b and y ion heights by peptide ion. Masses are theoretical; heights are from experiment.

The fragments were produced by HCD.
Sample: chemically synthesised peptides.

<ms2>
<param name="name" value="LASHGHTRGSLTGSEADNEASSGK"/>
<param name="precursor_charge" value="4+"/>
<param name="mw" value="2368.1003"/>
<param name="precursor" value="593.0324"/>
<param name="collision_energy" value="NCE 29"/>
<mass_to_charge>147.113 204.134 291.166 378.198 449.235 454.901 559.297 559.936 578.278 609.821 635.296 638.331 640.965 681.847 692.321 746.369 781.887 807.348 839.401 878.385 896.422</mass_to_charge>
<intensity>6.90 13.32 15.70 28.10 53.17 7.38 9.97 7.09 24.88 21.28 9.22 29.35 14.67 49.41 30.86 100.00 24.26 31.27 36.96 17.69 17.46</intensity>
<ann>"y1" "y2" "y3" "y4" "y5" "b14³⁺" "b11²⁺" "b17³⁺" "y6" "b12²⁺" "y19³⁺" "b13²⁺" "b19³⁺" "b14²⁺" "y7" "b15²⁺" "b16²⁺" "y8" "b17²⁺" "y9" "b18²⁺"</ann>
</ms2>

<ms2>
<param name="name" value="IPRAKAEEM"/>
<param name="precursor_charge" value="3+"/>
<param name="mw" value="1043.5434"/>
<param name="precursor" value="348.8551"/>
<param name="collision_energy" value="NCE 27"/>
<mass_to_charge>150.058 211.144 279.101 319.211 367.245 383.732 417.711 438.282 448.253 466.237 566.377 607.276 637.414 678.313 766.457</mass_to_charge>
<intensity>19.48 0.38 1.69 0.98 0.46 2.56 0.93 0.49 9.65 100.00 1.31 0.25 0.75 0.55 0.88</intensity>
<ann>"y1" "b2" "y2" "b6²⁺" "b3" "b7²⁺" "y7²⁺" "b4" "b8²⁺" "y8²⁺" "b5" "y5" "b6" "y6" "b7"</ann>
</ms2>

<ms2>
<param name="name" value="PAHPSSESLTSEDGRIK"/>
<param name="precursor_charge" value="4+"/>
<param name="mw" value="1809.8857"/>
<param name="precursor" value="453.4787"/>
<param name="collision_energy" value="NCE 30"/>
<mass_to_charge>147.113 153.582 169.097 237.163 245.624 289.140 294.677 306.156 353.661 359.198 397.177 402.714 403.209 453.238 473.319 490.241 502.586 504.243 509.780 553.296 577.273 588.346 617.817 661.333 704.849 706.315 717.389 753.376 776.355 793.348 804.421 905.469</mass_to_charge>
<intensity>12.74 2.60 2.63 13.46 18.10 3.35 5.89 34.86 11.47 5.60 32.84 24.84 7.40 100.00 25.05 5.44 16.41 4.29 11.51 22.12 3.00 40.26 7.14 15.70 10.09 10.51 23.27 7.43 6.33 24.13 40.33 19.41</intensity>
<ann>"y1" "b3²⁺" "b2" "y4²⁺" "b5²⁺" "b6²⁺" "y5²⁺" "b3" "b7²⁺" "y6²⁺" "b8²⁺" "y7²⁺" "b4" "y8²⁺" "y4" "b5" "y14³⁺" "b10²⁺" "y9²⁺" "y10²⁺" "b6" "y5" "y11²⁺" "y12²⁺" "y13²⁺" "b7" "y6" "y14²⁺" "b15²⁺" "b8" "y7" "y8"</ann>
</ms2>

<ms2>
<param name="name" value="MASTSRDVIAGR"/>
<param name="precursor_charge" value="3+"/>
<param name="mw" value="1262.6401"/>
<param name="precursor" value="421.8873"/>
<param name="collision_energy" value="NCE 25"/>
<mass_to_charge>175.119 203.085 208.634 232.140 290.117 303.178 375.166 393.733 416.262 437.249 487.773 515.330 531.289 566.807 630.357 749.325 848.393</mass_to_charge>
<intensity>1.23 8.48 0.27 1.18 1.11 3.51 0.33 0.25 2.40 2.53 8.42 1.77 100.00 93.95 0.82 0.47 0.73</intensity>
<ann>"y1" "b2" "y4²⁺" "y2" "b3" "y3" "b7²⁺" "y7²⁺" "y4" "y8²⁺" "y9²⁺" "y5" "y10²⁺" "y11²⁺" "y6" "b7" "b8"</ann>
</ms2>

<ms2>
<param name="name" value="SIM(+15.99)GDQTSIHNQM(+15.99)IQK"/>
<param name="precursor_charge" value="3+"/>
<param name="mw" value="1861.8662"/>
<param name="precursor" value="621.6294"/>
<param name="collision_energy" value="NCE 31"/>
<mass_to_charge>147.113 201.123 275.171 348.159 388.255 457.729 514.271 557.787 608.311 663.349 672.340 729.854 758.365 777.392 831.882 914.451 1027.535 1114.567 1215.615</mass_to_charge>
<intensity>18.20 42.58 7.10 14.58 2.50 9.33 2.01 12.41 11.47 10.25 14.72 14.77 82.42 14.34 100.00 26.81 2.72 7.35 2.89</intensity>
<ann>"y1" "b2" "y2" "b3" "y3" "y7²⁺" "y8²⁺" "y9²⁺" "y10²⁺" "y5" "y11²⁺" "y12²⁺" "y13²⁺" "y6" "y14²⁺" "y7" "y8" "y9" "y10"</ann>
</ms2>

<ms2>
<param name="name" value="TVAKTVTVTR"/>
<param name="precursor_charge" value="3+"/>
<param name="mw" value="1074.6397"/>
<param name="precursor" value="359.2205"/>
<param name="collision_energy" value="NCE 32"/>
<mass_to_charge>175.119 201.123 276.167 375.235 400.255 402.751 438.269 476.283 487.803 501.303 575.351 600.372 676.399 804.494 875.531</mass_to_charge>
<intensity>26.78 17.30 21.00 23.89 4.59 7.43 4.96 50.93 1.73 4.30 35.89 1.32 100.00 6.20 1.96</intensity>
<ann>"y1" "b2" "y2" "y3" "b4" "y7²⁺" "y8²⁺" "y4" "y9²⁺" "b5" "y5" "b6" "y6" "y7" "y8"</ann>
</ms2>

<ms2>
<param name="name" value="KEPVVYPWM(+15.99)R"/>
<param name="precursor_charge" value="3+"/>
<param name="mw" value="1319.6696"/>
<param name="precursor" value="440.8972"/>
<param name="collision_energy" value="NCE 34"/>
<mass_to_charge>175.119 258.145 303.147 322.154 355.198 384.679 407.229 454.266 508.234 553.334 605.286 716.398 768.350</mass_to_charge>
<intensity>46.00 33.30 66.26 7.86 4.79 5.00 1.99 47.88 30.35 83.06 100.00 5.93 8.90</intensity>
<ann>"y1" "b2" "y4²⁺" "y2" "b3" "y5²⁺" "b7²⁺" "b4" "y3" "b5" "y4" "b6" "y5"</ann>
</ms2>

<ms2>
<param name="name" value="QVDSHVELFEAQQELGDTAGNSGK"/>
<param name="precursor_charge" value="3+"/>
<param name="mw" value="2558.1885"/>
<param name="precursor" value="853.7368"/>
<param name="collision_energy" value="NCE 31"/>
<mass_to_charge>147.113 204.134 228.134 284.130 291.166 343.161 375.175 398.185 405.209 454.727 462.231 528.261 533.268 567.252 592.783 628.301 634.315 666.321 688.326 692.331 749.342 756.360 795.363 806.364 820.881 908.447 919.448 947.445 1048.491 1049.490 1055.516 1166.538 1176.549 1178.538 1184.558 1255.595 1375.645 1383.654</mass_to_charge>
<intensity>6.15 15.88 6.02 1.83 21.40 2.43 1.91 1.85 9.59 7.93 34.23 4.35 21.25 5.81 14.31 12.68 36.69 14.69 2.38 5.46 24.58 5.84 20.19 100.00 2.88 29.79 52.93 3.19 31.74 25.22 19.63 5.07 10.95 4.35 14.54 17.30 3.30 5.70</intensity>
<ann>"y1" "y2" "b2" "b5²⁺" "y3" "b3" "y8²⁺" "b7²⁺" "y4" "b8²⁺" "y5" "b9²⁺" "y6" "b5" "b10²⁺" "b11²⁺" "y7" "b6" "y14²⁺" "b12²⁺" "y8" "b13²⁺" "b7" "y9" "b14²⁺" "b8" "y10" "y18²⁺" "y11" "b19²⁺" "b9" "y22²⁺" "y12" "b22²⁺" "b10" "b11" "y14" "b12"</ann>
</ms2>

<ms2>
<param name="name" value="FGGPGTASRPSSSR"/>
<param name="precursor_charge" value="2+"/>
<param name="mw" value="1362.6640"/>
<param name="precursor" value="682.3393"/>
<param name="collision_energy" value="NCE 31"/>
<mass_to_charge>175.119 205.097 262.119 262.151 416.193 533.268 551.784 580.294 608.805 831.411 1189.560</mass_to_charge>
<intensity>76.71 14.00 17.19 12.90 12.38 100.00 29.17 34.20 38.43 93.07 32.40</intensity>
<ann>"y1" "b2" "b3" "y2" "b5" "y5" "y11²⁺" "y12²⁺" "y13²⁺" "b9" "b13"</ann>
</ms2>